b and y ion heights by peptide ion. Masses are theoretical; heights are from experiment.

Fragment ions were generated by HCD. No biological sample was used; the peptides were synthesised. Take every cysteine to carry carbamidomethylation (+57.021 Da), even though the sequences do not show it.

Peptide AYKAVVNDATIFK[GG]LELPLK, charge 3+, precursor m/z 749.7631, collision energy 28
147.113  58 = y_1
235.108  26 = b_2
260.197  18 = y_2
357.250  97 = y_3
363.203  13 = b_3
431.227  17 = b_8++
434.240  31 = b_4
470.334  43 = y_4
517.269  18 = b_10++
533.308  34 = b_5
551.337  64 = y_8++
599.376  34 = y_5
607.879  27 = y_9++
712.460  57 = y_6
808.456  14 = y_13++
857.991  26 = y_14++
861.446  35 = b_8
889.478  25 = b_15++
932.484  28 = b_9
943.043  25 = y_16++
954.598  49 = y_7
1033.531  42 = b_10
1101.667  100 = y_8
1146.615  28 = b_11
1214.751  22 = y_9

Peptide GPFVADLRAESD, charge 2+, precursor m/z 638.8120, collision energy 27
134.045  8 = y_1
155.081  35 = b_2
221.077  34 = y_2
302.150  66 = b_3
350.119  2 = y_3
401.218  22 = b_4
472.255  8 = b_5
528.777  3 = b_10++
561.775  2 = y_10++
572.293  4 = b_11++
577.258  9 = y_5
587.282  3 = b_6
610.301  6 = y_11++
690.342  31 = y_6
700.366  2 = b_7
805.369  38 = y_7
856.468  3 = b_8
876.406  100 = y_8
927.505  2 = b_9
975.474  41 = y_9
1056.547  9 = b_10
1122.543  21 = y_10

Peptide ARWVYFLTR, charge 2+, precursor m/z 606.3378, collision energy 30
175.119  90 = y_1
228.146  50 = b_2
276.167  6 = y_2
389.251  7 = y_3
513.293  15 = b_4
519.282  9 = b_8++
536.319  20 = y_4
570.819  7 = y_8++
676.357  20 = b_5
699.382  62 = y_5
798.451  41 = y_6
823.425  45 = b_6
936.509  46 = b_7
984.530  100 = y_7
1037.557  36 = b_8

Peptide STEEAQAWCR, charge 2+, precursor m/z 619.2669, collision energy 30
175.119  26 = y_1
189.087  30 = b_2
318.130  16 = b_3
335.150  39 = y_2
396.185  3 = y_6++
447.172  16 = b_4
518.209  9 = b_5
521.229  62 = y_3
592.266  96 = y_4
646.268  3 = b_6
717.305  3 = b_7
720.325  84 = y_5
791.362  100 = y_6
903.384  9 = b_8
920.404  79 = y_7
1049.447  61 = y_8

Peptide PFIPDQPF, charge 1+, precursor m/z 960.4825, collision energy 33
166.086  23 = y_1
245.128  100 = b_2
263.139  69 = y_2
358.213  37 = b_3
391.198  12 = y_3
455.265  8 = b_4
570.292  9 = b_5
603.277  77 = y_5
698.351  14 = b_6
716.361  13 = y_6

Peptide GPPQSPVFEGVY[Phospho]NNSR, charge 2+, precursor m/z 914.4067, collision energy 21
155.081  21 = b_2
175.119  4 = y_1
262.151  4 = y_2
376.194  4 = y_3
380.193  24 = b_4
467.225  73 = b_5
663.346  29 = b_7
681.298  7 = y_11++
733.266  17 = y_5
810.414  17 = b_8
837.370  94 = y_14++
885.896  19 = y_15++
889.356  58 = y_7
939.457  30 = b_9
1018.399  17 = y_8
1095.547  20 = b_11
1165.467  40 = y_9
1264.536  4 = y_10
1361.589  100 = y_11
1448.621  38 = y_12
1673.732  21 = y_14

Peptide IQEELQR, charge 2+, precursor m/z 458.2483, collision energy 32
175.119  17 = y_1
242.150  21 = b_2
303.178  12 = y_2
371.193  3 = b_3
401.706  2 = y_6++
416.262  16 = y_3
500.235  1 = b_4
545.304  23 = y_4
674.347  100 = y_5
802.405  31 = y_6

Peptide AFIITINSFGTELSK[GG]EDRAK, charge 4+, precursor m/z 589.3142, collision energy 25
219.113  33 = b_2
332.197  22 = b_3
445.281  5 = b_4
474.249  3 = y_7++
527.934  3 = y_13+++
530.791  7 = y_8++
546.329  7 = b_5
565.948  5 = y_14+++
595.312  3 = y_9++
603.643  3 = y_15+++
637.325  5 = y_16+++
645.836  13 = y_10++
659.413  3 = b_6
674.347  100 = y_11++
675.020  9 = y_17+++
712.715  5 = y_18+++
713.036  4 = b_18+++
747.881  43 = y_12++
773.456  5 = b_7
791.397  45 = y_13++
848.418  66 = y_14++
860.488  5 = b_8
904.961  24 = y_15++
955.484  55 = y_16++
1012.026  6 = y_17++

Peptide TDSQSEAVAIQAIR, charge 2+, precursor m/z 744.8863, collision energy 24
175.119  14 = y_1
217.082  20 = b_2
288.203  8 = y_2
304.114  7 = b_3
359.240  18 = y_3
432.173  16 = b_4
487.299  44 = y_4
519.205  11 = b_5
593.333  5 = y_11++
600.383  35 = y_5
636.849  8 = y_12++
648.247  10 = b_6
671.420  100 = y_6
719.284  17 = b_7
770.488  52 = y_7
818.353  17 = b_8
841.525  57 = y_8
889.390  10 = b_9
970.568  31 = y_9
1002.474  7 = b_10
1057.600  55 = y_10
1130.532  2 = b_11
1185.659  4 = y_11
1201.570  2 = b_12
1272.691  4 = y_12
1314.654  1 = b_13

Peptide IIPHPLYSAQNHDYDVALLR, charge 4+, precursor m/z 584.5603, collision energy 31
175.119  6 = y_1
227.175  10 = b_2
288.203  2 = y_2
472.324  5 = y_4
551.288  2 = y_9++
571.393  9 = y_5
593.300  2 = y_15+++
608.309  2 = y_10++
625.651  2 = y_16+++
671.338  9 = y_17+++
672.339  2 = y_11++
686.420  1 = y_6
703.689  7 = y_18+++
707.857  6 = y_12++
751.373  9 = y_13++
825.407  8 = b_14++
832.905  11 = y_14++
849.483  6 = y_7
889.447  6 = y_15++
937.973  100 = y_16++
964.510  7 = y_8
1101.569  7 = y_9
1215.612  5 = y_10
1343.670  2 = y_11

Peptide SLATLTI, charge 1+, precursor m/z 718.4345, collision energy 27
201.123  34 = b_2
233.150  34 = y_2
346.234  21 = y_3
373.208  97 = b_4
486.292  100 = b_5
518.318  24 = y_5
587.340  79 = b_6